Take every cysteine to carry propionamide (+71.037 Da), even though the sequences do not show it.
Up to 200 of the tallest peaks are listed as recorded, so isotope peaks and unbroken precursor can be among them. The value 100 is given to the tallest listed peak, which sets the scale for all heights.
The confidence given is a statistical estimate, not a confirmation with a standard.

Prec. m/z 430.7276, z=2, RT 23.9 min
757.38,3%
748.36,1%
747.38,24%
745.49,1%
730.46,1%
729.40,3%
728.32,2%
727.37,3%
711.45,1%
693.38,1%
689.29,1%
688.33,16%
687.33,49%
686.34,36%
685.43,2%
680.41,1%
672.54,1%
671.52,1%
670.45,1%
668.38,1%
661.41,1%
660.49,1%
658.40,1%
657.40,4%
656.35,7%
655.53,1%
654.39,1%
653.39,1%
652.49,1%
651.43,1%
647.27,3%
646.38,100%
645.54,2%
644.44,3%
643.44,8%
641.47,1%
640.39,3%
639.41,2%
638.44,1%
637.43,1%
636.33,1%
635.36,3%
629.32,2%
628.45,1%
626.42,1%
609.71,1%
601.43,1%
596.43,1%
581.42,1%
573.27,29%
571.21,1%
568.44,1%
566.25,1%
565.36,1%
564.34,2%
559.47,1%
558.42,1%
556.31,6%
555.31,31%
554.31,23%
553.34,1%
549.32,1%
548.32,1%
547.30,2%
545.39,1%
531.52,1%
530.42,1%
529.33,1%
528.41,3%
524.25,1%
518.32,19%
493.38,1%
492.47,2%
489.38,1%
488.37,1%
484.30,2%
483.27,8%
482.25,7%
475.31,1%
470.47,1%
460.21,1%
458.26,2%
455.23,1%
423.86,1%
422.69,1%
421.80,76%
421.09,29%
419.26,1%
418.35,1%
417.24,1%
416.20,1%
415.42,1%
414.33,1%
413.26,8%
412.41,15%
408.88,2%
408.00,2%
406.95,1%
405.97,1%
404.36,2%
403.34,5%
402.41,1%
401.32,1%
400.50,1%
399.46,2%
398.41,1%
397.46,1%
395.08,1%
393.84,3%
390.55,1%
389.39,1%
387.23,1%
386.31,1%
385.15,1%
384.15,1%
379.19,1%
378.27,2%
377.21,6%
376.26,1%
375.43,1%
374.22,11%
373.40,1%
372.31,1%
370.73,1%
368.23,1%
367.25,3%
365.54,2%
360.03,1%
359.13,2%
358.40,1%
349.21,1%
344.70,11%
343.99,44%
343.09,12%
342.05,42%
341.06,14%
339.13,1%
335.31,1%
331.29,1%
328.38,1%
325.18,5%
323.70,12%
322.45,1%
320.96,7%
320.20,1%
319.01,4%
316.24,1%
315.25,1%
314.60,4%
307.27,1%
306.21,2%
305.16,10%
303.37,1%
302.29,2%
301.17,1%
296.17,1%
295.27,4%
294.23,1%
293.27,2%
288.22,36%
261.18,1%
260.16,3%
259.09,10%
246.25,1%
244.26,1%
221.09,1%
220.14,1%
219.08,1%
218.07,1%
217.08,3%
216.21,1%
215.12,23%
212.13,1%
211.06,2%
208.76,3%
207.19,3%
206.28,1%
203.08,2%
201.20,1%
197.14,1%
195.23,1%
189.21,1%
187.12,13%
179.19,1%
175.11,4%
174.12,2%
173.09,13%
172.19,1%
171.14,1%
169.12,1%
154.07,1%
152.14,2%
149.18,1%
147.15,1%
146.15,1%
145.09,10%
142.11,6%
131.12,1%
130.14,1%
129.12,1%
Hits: {"ITQDDIR": 0.99}
Theoretical neutral mass: 859.4399 Da; Precursor mass error: +0.8 ppm; Explained intensity: 45%; Cleavages seen: 6 of 6; Protein's organism: Clostridioides difficile; Precursor neutral mass: 859.441 Da; Order taken from the database: none
Ions assigned: 175.11 -> y1, 187.12 -> a2, 215.12 -> b2, 288.22 -> y2, 323.70 -> y5(2+), 325.18 -> b3-H2O, 374.22 -> y6(2+), 403.34 -> y3, 404.36 -> y3 iso1, 421.80 -> precursor-H2O(2+), 458.26 -> b4, 518.32 -> y4, 555.31 -> b5-H2O, 573.27 -> b5, 629.32 -> y5-NH3, 646.38 -> y5, 647.27 -> y5 iso1, 686.34 -> b6, 729.40 -> y6-H2O, 730.46 -> y6-H2O iso1, 747.38 -> y6, 748.36 -> y6 iso1

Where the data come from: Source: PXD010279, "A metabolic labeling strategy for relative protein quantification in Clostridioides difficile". Source species: Clostridioides difficile 630. The sample: strain: 630Δerm; material: cells; extract: cytosolic protein fraction; medium: brain heart infusion (BHI) complex medium; time: late exponential phase; internal standard: 15N-labelled cells grown on 15N-CDCM. The proteins were cleaved with trypsin. Tandem mass spectra were obtained on LTQ Orbitrap Velos by means of CID fragmentation. Low-resolution MS/MS; allow 0.5 m/z on fragment masses.